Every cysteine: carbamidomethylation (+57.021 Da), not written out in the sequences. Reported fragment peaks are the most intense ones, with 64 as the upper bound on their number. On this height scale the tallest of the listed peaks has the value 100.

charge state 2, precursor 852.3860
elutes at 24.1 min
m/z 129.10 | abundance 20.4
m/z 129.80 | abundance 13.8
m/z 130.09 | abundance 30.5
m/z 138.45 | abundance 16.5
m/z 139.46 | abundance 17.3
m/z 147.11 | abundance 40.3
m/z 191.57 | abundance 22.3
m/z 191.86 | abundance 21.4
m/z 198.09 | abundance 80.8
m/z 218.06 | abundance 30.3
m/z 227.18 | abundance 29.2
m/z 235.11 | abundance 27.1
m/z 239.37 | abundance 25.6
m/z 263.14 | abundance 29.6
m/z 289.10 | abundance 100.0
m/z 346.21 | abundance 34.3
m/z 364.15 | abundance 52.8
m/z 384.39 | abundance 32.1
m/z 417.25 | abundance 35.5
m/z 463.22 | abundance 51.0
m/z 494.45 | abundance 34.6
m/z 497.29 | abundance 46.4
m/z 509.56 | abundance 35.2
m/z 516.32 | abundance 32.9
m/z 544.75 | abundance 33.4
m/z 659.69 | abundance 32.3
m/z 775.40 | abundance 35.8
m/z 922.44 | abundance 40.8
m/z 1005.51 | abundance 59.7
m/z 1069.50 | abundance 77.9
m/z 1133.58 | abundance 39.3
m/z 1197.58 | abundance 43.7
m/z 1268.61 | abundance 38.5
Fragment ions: 147.11 y1+ | 346.21 y3+ | 417.25 y4+ | 775.40 y7+ | 922.44 y8+ | 1069.50 y9+ | 1197.58 y10+ | 1268.61 y11+ | 218.06 b2+ | 289.10 b3+ | 129.10 y1-H2O+ | 130.09 y1-NH3+ | 1005.51 y9-CH4SO+
Proposed peptide: GCAFAQFM(+15.99)TQEAAQK [near certain, 99%]
Elemental formula: C72H110N20O24S2; Share of listed intensity explained: 47%; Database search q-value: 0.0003; Neutral mass: 1702.757 Da; Residues whose order the peaks leave open: G1-C2, T9-E11, A13-Q14

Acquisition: Protein cleavage by trypsin. Source instrument: Q Exactive.